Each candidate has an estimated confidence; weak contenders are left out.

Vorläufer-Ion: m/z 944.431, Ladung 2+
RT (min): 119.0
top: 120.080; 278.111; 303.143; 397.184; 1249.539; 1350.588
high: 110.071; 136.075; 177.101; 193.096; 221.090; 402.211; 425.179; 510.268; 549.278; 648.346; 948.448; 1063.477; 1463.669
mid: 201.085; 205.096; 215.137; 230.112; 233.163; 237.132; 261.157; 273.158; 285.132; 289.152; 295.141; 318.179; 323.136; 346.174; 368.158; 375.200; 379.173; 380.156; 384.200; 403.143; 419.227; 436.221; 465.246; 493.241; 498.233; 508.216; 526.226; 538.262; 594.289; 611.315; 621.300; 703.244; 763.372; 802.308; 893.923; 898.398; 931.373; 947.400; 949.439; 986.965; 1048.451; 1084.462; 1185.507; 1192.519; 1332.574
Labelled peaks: [(303.143, "y2+"), (402.211, "y3+"), (549.278, "y4+"), (648.346, "y5+"), (763.372, "y6+"), (948.448, "y8+"), (1063.477, "y9+"), (1192.519, "y10+"), (1249.539, "y11+"), (1350.588, "y12+"), (1463.669, "y13+"), (221.090, "b2+"), (278.111, "b3+"), (425.179, "b4+"), (538.262, "b5+"), (285.132, "y2-H2O+"), (384.200, "y3-H2O+"), (1332.574, "y12-H2O+"), (621.300, "b6-H2O+"), (193.096, "a2+"), (397.184, "a4+"), (510.268, "a5+"), (177.101, "internal-GF-CO"), (205.096, "internal-GF"), (215.137, "internal-IT"), (233.163, "internal-FI-CO"), (237.132, "internal-VH"), (261.157, "internal-FI"), (318.179, "internal-GFI"), (368.158, "internal-YGF"), (403.143, "internal-TGED"), (419.227, "internal-GFIT"), (110.071, "imm(H)"), (120.080, "imm(F)"), (136.075, "imm(Y)")]
Possible identities:
- GYGFITGEDGQDVFVHF	0.99
Modifications: none
Monoisotopic mass: 1886.8475 Da
Share of listed intensity explained: 79%
Backbone bonds with an ion: 13 of 16
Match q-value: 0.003
Species: Blautia producta
Residues the ladder does not order: G1-Y2, G10-Q11, H16-F17

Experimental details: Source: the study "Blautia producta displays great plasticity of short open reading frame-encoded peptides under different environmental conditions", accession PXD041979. Species of origin: Blautia producta ATCC 27340 = DSM 2950. The sample: strain: DSM 2950; genome: CP039126; material: cells; time: exponential phase; medium: YCFA; extract: low-molecular-weight fraction, basic depletion (ACN/TEAB). The peptides result from digestion with trypsin. The fragments were produced by HCD.